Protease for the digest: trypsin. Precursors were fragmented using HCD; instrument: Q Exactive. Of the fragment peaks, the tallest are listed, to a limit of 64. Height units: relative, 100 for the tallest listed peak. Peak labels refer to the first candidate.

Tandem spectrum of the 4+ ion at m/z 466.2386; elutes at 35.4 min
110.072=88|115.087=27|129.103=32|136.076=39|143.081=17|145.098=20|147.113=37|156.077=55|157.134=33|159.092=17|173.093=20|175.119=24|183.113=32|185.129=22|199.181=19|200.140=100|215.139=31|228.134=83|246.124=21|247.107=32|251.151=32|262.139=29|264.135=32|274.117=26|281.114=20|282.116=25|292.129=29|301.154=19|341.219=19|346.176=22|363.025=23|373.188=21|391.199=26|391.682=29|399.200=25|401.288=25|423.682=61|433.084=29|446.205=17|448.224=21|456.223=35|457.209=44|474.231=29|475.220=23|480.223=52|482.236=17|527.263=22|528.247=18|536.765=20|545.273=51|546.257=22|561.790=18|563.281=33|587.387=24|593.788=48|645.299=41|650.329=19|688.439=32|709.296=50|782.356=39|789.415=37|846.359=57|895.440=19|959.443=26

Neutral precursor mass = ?
1860.925 Da. Working: subtract the proton mass 1.00728 from the m/z, then multiply by 4.

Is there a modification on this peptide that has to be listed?
Yes, it carries oxidation on M12.

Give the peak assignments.
147.113 y1 +K; 262.139 y2 +D; 399.200 y3 +H; 709.296 y5 +YM[Oxidation]; 846.359 y6 +H; 423.682 y6 2+; 959.443 y7 +I; 480.223 y7 2+; 536.765 y8 2+ +I; 593.788 y9 2+ +N; 650.329 y10 2+ +L; 292.129 b2 +QY; 391.199 b3 +V; 563.281 b5 +TA; 129.103 y1-H2O; 482.236 y4-CH4SO; 645.299 y5-CH4SO; 782.356 y6-CH4SO; 391.682 y6-CH4SO 2+; 895.440 y7-CH4SO; 448.224 y7-CH4SO 2+; 528.247 y8-NH3 2+; 561.790 y9-CH4SO 2+; 274.117 b2-H2O; 373.188 b3-H2O; 474.231 b4-H2O; 475.220 b4-NH3; 545.273 b5-H2O; 546.257 b5-NH3; 264.135 a2; 145.098 TA-CO internal; 157.134 AL-CO internal; 173.093 TA internal; 185.129 AL internal; 200.140 LN-CO internal; 228.134 LN internal; 251.151 IH internal; 341.219 LNI internal; 110.072 Imm-H; 136.076 Imm-Y

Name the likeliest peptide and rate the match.
QYVTALNIIHYM[Oxidation]HDK
Conf.: high

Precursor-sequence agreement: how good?
By calculation the m/z is 466.2371, which means an error of +3.2 ppm.